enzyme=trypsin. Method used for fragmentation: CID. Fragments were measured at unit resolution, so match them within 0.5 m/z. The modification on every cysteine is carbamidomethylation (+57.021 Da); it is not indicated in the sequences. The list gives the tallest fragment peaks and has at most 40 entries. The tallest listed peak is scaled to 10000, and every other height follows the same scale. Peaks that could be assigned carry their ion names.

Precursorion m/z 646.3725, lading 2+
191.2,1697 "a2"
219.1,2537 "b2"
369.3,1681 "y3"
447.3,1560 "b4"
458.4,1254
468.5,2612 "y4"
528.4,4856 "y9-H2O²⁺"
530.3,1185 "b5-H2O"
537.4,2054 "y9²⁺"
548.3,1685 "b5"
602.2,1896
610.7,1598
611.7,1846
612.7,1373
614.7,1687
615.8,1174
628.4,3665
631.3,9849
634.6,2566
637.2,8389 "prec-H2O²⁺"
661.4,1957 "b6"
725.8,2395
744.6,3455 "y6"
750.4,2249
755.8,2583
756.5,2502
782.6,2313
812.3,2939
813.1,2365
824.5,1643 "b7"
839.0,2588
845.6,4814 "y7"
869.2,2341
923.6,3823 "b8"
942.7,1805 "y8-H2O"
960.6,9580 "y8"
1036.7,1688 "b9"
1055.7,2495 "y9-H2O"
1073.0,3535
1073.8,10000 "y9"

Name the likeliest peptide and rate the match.
AFLDTIYVLTK(+8.01)
Confidence: confident